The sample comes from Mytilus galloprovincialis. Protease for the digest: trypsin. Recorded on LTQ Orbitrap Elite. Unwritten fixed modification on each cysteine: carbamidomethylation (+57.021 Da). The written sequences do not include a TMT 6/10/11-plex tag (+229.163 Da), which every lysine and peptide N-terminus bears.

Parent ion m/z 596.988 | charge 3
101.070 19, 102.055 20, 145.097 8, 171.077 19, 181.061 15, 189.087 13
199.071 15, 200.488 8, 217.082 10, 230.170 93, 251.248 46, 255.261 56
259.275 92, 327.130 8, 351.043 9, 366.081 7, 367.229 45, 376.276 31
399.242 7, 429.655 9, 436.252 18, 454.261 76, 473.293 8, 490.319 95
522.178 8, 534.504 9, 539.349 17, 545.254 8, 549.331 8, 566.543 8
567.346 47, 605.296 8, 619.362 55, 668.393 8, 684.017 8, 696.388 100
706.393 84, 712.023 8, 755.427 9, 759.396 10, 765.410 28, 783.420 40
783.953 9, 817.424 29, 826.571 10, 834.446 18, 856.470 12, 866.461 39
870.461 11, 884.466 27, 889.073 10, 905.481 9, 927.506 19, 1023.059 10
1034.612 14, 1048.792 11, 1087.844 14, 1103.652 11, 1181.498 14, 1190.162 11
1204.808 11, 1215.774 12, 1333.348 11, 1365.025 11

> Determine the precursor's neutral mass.
1787.942 Da, obtained as 3 × (m/z − 1.00728).

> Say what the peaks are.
[(696.388, "b4"), (490.319, "y2"), (230.170, "tag ion"), (706.393, "y4"), (454.261, "b2"), (619.362, "y3"), (567.346, "b3"), (367.229, "b1"), (783.420, "b5"), (866.461, "b6-H2O"), (376.276, "y1"), (817.424, "y5-NH3"), (765.410, "b5-H2O"), (884.466, "b6"), (102.055, "imm E"), (171.077, "ST-H2O internal"), (101.070, "imm Q"), (834.446, "y5"), (436.252, "b2-H2O"), (539.349, "a3"), (199.071, "ES-H2O internal"), (189.087, "ST internal"), (856.470, "a6"), (217.082, "ES internal"), (755.427, "a5"), (905.481, "y6"), (549.331, "b3-H2O"), (473.293, "y2-NH3"), (668.393, "a4")]

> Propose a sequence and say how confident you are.
HSIESTAQSENK
Confidence in the match: near certain, 99%

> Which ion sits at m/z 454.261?
Assignment for m/z 454.261: b2, i.e. the first 2 residues (HS), charge 1+.

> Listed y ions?
y1, y2, y3, y4, y5 and y6.

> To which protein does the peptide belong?
H(+)-transporting two-sector ATPase (MGAL_10B024598, A0A8B6EUI4), residues 559 to 570 (other genes whose proteins hold it: 1).